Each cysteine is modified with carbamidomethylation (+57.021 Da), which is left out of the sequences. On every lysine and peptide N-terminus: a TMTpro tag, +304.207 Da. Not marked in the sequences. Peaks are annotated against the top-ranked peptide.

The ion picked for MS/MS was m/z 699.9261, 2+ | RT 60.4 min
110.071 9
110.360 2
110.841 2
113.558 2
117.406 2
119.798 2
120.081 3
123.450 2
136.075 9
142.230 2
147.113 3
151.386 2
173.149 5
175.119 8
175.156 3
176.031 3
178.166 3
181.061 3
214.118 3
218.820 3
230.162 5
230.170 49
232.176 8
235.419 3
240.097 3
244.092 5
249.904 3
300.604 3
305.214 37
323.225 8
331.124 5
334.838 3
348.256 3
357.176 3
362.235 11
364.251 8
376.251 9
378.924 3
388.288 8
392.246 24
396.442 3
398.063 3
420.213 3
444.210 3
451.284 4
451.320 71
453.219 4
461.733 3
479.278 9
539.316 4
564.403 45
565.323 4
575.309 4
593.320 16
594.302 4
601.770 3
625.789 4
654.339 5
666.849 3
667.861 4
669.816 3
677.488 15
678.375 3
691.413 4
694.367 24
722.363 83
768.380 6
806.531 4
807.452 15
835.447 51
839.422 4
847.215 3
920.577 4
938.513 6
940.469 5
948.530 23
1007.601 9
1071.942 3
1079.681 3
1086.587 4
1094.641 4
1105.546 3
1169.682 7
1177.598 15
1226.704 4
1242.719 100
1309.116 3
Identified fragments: 451.32 is y1 +K; 564.40 is y2 +L; 677.49 is y3 +I; 806.53 is y4 +E; 920.58 is y5 +N; 1007.60 is y6 +S; 392.25 is b1 +S; 479.28 is b2 +S; 593.32 is b3 +N; 722.36 is b4 +E; 835.45 is b5 +I; 948.53 is b6 +L; 575.31 is b3-H2O; 364.25 is a1; 451.28 is a2; 565.32 is a3; 694.37 is a4; 807.45 is a5; 691.41 is precursor-NH3^2+; 244.09 is internal NE; 331.12 is internal SNE; 357.18 is internal NEI; 444.21 is internal SNEI; 305.21 is whole tag
Proposed sequence: SSNEILK (0.99)
Precursor error: +0.1 ppm | Intensity explained: 54% | Bond coverage: 6 of 6 | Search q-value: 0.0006 | From protein: tRNA (guanine(27)-N(2))-dimethyltransferase (Trmt1l, A2RSY6) | Protein positions: 221-227 | Species: Mus musculus | Order not fixed by the main ion series: none

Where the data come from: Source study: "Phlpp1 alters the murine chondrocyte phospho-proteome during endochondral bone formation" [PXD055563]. In terms of species, the sample is from Mus musculus. Recorded for this sample: material: chondrocytes; extract: total protein (unenriched); fraction: 04. Enzyme: trypsin. The mass spectrometer used for acquisition was Orbitrap Fusion Lumos.